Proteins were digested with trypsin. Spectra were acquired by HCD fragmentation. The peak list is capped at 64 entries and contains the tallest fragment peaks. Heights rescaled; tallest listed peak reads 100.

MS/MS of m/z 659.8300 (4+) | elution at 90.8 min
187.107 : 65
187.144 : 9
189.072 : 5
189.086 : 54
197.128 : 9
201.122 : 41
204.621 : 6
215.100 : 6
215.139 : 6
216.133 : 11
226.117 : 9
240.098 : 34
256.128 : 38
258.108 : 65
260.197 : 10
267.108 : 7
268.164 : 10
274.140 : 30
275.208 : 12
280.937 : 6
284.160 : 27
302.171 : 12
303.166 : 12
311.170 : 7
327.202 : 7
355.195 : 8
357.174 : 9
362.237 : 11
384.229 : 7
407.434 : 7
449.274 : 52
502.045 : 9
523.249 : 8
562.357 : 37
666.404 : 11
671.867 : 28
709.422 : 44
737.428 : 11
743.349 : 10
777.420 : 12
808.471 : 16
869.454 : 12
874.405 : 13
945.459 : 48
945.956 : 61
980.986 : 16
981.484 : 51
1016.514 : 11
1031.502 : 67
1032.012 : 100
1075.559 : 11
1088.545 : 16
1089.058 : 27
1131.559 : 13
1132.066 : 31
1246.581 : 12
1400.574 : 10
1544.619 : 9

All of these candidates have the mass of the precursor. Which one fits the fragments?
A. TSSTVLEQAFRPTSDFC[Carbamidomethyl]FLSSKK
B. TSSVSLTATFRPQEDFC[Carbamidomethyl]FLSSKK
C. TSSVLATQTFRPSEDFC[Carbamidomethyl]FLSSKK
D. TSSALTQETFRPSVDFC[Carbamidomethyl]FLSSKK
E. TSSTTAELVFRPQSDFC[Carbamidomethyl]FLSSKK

B

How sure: 0.99
Fragment ions: b2+ 189.086, y4-H2O++ 216.133, int(SSV-H2O) 256.128, b3-H2O+ 258.108, int(SSV) 274.140, y2+ 275.208, int(SLT-H2O) 284.160, int(SLT) 302.171, int(SSK) 303.166, b4-H2O+ 357.174, y3+ 362.237, y4+ 449.274, y5+ 562.357, y6+ 709.422, y12++ 743.349, y7+ 869.454, y15++ 945.459, y15++ iso1 945.956, y16++ 980.986, y8+ 1016.514, y17++ 1031.502, y17++ iso1 1032.012, y9+ 1131.559